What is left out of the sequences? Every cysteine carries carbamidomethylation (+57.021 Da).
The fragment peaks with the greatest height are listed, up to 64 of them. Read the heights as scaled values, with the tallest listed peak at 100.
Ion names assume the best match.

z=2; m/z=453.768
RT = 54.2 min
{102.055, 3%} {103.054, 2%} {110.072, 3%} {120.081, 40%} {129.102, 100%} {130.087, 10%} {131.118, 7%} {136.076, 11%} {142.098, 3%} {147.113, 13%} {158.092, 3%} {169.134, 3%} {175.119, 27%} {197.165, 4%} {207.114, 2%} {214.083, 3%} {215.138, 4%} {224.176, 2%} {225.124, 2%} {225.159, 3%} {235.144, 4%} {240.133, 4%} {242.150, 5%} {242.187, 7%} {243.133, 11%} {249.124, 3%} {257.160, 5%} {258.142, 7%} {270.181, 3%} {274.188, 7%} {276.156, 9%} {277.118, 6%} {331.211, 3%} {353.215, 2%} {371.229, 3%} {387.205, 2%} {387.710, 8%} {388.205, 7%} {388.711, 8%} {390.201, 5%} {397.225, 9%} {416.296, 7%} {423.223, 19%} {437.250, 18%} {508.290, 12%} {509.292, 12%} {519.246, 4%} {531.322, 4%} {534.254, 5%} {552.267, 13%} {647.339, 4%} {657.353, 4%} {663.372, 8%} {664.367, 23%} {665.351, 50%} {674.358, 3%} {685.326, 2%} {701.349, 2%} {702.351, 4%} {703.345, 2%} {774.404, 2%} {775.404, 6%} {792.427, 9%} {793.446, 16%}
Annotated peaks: 102.055 E immonium, 120.081 F immonium, 129.102 y1-H2O, 130.087 y1-NH3, 147.113 y1, 224.176 b2-H2O, 225.159 b2-NH3, 242.187 b2, 258.142 y2-H2O, 276.156 y2, 388.711 y6-NH3 2+, 390.201 internal-LEF, 397.225 y6 2+, 423.223 y3, 519.246 internal-LEFE, 534.254 y4-H2O, 552.267 y4, 647.339 y5-H2O, 665.351 y5, 793.446 y6
Shortlist: {"LKLEFEK": "50%", "IKLEFEK": "50%"}
Measured neutral mass: 905.521 Da
Probably co-isolated: KIEESNFAYVR, 3+, precursor 452.57. Ions: 175.119 y1, 274.188 y2, 371.229 b3, 437.250 y3, 508.290 y4, 701.349 b6

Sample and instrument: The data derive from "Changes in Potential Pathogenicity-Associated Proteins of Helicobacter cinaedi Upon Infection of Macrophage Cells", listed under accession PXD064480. Biological source: Helicobacter cinaedi CCUG 18818 = ATCC BAA-847. Sample conditions: strain: ATCC BAA-847. Proteins were proteolysed with trypsin. MS instrument: Q Exactive HF.